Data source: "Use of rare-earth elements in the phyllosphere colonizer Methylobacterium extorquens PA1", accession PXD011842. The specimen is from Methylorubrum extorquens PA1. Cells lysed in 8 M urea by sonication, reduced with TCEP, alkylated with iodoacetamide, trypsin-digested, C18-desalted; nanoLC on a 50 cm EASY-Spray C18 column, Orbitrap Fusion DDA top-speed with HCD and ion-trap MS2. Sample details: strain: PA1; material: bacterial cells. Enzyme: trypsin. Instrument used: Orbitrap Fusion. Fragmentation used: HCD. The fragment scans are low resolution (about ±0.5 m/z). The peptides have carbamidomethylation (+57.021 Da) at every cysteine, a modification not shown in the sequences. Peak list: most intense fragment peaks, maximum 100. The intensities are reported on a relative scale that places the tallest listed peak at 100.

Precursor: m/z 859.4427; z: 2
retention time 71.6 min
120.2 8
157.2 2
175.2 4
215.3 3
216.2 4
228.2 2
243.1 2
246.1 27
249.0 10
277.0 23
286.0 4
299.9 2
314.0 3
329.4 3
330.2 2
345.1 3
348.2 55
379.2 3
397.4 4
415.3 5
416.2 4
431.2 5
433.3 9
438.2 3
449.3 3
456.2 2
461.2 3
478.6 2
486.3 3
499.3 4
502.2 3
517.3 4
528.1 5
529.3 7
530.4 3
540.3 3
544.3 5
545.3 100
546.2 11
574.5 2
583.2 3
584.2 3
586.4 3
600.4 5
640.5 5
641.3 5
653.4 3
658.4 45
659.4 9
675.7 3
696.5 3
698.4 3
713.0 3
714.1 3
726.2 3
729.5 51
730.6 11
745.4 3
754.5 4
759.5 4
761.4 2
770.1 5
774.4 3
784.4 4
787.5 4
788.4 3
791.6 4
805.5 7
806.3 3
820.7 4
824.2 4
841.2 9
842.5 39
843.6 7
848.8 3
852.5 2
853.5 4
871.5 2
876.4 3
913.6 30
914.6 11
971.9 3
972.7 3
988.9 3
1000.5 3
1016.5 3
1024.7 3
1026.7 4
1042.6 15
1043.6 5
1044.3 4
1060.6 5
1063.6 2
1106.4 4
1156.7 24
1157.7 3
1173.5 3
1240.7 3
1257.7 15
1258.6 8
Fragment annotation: y1 +R (175.2); y2 +A (246.1); y5 +PSD (545.3); y6 +L (658.4); y7 +A (729.5); y8 +L (842.5); y9 +A (913.6); y10 +E (1042.6); y11 +N (1156.7); y12 +T (1257.7); b2 +FE (277.0); b3 +A (348.2); b7 (805.5); b8 +A (876.4); b10 +LA (1060.6); y2-H2O (228.2); y4-NH3 (431.2); b5-H2O (544.3); a4 (433.3); y5 isotope (546.2); y7 isotope (730.6); b7 isotope (806.3); y8 isotope (843.6); y9 isotope (914.6); y11 isotope (1157.7); y12 isotope (1258.6)
Putative peptide: FEALTNEALALPSDAR - very high
Modifications: none
Precursor error: +1.5 ppm
Intensity explained: 66%
Cleavages seen: 12 of 15
Taxon: Methylorubrum extorquens
Order not fixed by the main ion series: F1-E2, P12-D14